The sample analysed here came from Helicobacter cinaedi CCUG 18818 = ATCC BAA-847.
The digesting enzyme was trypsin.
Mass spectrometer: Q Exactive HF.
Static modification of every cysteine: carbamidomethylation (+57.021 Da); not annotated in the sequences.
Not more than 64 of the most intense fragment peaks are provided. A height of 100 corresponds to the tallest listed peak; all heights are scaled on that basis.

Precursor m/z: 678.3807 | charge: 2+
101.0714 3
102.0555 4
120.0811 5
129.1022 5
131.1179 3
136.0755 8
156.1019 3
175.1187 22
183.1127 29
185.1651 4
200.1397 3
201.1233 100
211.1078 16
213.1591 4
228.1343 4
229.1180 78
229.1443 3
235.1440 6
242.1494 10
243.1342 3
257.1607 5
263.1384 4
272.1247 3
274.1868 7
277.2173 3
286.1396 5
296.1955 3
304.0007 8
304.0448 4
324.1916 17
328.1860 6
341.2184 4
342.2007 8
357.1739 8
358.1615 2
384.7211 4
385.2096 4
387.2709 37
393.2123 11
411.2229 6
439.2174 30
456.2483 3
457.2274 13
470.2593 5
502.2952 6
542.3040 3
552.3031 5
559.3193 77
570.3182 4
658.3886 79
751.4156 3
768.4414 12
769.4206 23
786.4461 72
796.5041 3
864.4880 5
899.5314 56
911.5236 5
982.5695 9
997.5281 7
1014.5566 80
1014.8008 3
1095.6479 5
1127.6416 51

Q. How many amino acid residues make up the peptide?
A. The peptide has 12 residues.

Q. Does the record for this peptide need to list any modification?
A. No reportable modification.

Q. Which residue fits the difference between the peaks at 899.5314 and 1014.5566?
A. The gap equals 115.0252 and corresponds to aspartate (D), which has a residue mass of 115.0269.

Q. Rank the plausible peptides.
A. EVLDLQVGDIVR
Reliability: very strong

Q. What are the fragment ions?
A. 101.07 Q immonium, 102.06 a1, 175.12 y1, 185.17 internal VL-CO, 200.14 internal QV-CO, 201.12 a2, 211.11 b2-H2O, 213.16 internal VL, 228.13 internal QV, 229.12 b2, 242.15 internal LQ, 257.16 y2-NH3, 272.12 internal VGD, 274.19 y2, 286.14 internal GDI, 324.19 b3-H2O, 328.19 internal VLD, 341.22 internal LQV, 342.20 b3, 357.17 internal DLQ, 384.72 y7-H2O(2+), 385.21 y7-NH3(2+), 387.27 y3, 439.22 b4-H2O, 456.25 internal DLQV, 457.23 b4, 470.26 internal LDLQ, 502.30 y4, 552.30 b5-H2O, 559.32 y5, 570.32 b5, 658.39 y6, 768.44 y7-H2O, 769.42 y7-NH3, 786.45 y7, 899.53 y8, 997.53 y9-NH3, 1014.56 y9, 1127.64 y10

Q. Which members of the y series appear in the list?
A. y1, y2, y3, y4, y5, y6, y7, y8, y9 and y10.

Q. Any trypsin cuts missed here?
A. It has none.